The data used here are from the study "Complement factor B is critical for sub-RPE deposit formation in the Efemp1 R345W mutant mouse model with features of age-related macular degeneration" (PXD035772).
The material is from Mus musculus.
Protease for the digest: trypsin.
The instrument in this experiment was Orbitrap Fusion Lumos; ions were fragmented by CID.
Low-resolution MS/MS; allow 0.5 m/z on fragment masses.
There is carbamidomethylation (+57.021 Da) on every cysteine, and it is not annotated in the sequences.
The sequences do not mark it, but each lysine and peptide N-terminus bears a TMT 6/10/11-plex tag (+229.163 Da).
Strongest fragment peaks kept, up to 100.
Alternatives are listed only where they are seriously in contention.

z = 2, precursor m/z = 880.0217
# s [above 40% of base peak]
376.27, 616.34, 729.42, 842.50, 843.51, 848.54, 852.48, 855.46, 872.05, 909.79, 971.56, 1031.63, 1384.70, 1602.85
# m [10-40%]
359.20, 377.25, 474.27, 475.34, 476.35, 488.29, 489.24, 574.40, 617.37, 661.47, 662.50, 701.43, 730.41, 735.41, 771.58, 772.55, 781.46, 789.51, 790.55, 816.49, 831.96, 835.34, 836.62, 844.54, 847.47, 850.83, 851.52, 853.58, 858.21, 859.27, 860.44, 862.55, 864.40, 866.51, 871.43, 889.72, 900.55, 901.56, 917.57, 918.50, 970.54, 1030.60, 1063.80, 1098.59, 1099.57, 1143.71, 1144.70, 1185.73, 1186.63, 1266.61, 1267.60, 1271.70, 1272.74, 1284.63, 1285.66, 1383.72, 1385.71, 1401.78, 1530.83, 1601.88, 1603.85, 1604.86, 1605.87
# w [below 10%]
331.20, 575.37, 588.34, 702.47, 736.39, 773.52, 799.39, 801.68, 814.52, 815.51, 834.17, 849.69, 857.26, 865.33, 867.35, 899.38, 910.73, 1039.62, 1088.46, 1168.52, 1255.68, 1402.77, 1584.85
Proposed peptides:
1) EEQLLQQSVVK, 99%
PTMs: only the fixed ones
Formula: C72[13C]8H137N17[15N]2O24
Matched intensity: 31%
Taxon: Mus musculus
Peak annotations: 331.20 a1, 359.20 b1, 376.27 y1, 377.25 y1+i, 475.34 y2, 476.35 y2+i, 488.29 b2, 489.24 b2+i, 574.40 y3, 588.34 a3, 616.34 b3, 617.37 b3+i, 661.47 y4, 701.43 a4, 729.42 b4, 789.51 y5, 814.52 a5, 842.50 b5, 899.38 y6-H2O, 900.55 y6-NH3, 901.56 y6-NH3+i, 917.57 y6, 970.54 b6, 1030.60 y7, 1098.59 b7, 1143.71 y8, 1185.73 b8, 1186.63 b8+i, 1266.61 b9-H2O, 1271.70 y9, 1284.63 b9, 1383.72 b10